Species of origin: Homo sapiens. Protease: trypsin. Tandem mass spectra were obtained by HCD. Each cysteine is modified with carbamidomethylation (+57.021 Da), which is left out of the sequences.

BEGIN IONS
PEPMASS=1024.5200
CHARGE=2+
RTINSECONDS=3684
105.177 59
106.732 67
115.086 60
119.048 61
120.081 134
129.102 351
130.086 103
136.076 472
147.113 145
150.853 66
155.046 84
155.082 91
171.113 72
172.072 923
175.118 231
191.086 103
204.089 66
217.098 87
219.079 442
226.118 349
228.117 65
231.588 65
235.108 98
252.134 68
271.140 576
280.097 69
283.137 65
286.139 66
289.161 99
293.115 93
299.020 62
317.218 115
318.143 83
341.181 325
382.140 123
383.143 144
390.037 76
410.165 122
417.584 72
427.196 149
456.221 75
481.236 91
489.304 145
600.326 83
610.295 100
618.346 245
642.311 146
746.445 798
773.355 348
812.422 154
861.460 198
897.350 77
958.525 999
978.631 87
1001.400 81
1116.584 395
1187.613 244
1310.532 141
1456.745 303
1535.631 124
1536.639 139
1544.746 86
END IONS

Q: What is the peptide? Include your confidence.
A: GNVFSSPTAAGTPN[Deamidated]KETAGLK (confidence 99%)

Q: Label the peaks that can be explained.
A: 120.081 (immonium F), 129.102 (y1-H2O), 130.086 (y1-NH3), 147.113 (y1), 155.046 (b2-NH3), 171.113 (internal-GL), 172.072 (b2), 217.098 (internal-FS-H2O), 235.108 (internal-FS), 271.140 (b3), 286.139 (internal-SPT), 317.218 (y3), 341.181 (internal-PN[Deamidated]K), 489.304 (y5), 600.326 (y6-H2O), 618.346 (y6), 642.311 (internal-PN[Deamidated]KETA), 746.445 (y7), 773.355 (b8-NH3), 861.460 (y8), 958.525 (y9), 1116.584 (y11), 1187.613 (y12), 1456.745 (y15)

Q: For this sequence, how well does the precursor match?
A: Error in ppm: +1.6 (calculated m/z 1024.5184).